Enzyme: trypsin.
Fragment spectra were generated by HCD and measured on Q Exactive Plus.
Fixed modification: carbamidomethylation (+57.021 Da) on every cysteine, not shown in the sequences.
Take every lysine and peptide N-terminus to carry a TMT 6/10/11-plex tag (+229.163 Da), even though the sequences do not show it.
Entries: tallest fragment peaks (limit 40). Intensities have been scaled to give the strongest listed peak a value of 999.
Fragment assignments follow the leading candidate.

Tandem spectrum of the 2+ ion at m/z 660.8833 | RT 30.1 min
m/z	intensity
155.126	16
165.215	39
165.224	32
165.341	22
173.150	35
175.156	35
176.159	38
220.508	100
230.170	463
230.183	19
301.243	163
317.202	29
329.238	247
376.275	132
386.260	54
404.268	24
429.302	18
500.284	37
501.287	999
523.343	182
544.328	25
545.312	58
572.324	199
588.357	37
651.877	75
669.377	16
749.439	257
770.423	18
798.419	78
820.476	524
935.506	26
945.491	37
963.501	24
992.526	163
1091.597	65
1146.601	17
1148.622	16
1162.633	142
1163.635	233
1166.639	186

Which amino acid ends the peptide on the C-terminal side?
The residue is lysine (K).

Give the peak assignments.
230.17 -> intact tag | 301.24 -> a1 | 329.24 -> b1 | 376.28 -> y1 | 386.26 -> b2 | 501.29 -> b3 | 523.34 -> y2 | 544.33 -> a4 | 572.32 -> b4 | 651.88 -> precursor-H2O++ | 669.38 -> b5 | 749.44 -> y4 | 770.42 -> a6 | 798.42 -> b6 | 820.48 -> y5 | 935.51 -> y6 | 945.49 -> b7 | 992.53 -> y7

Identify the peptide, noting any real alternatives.
VGDAPEFK
Probability: 0.99

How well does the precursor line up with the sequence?
Taking 660.8818 as the calculated m/z, the error equals +2.2 ppm.

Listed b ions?
b1, b2, b3, b4, b5, b6 and b7.

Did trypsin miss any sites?
No.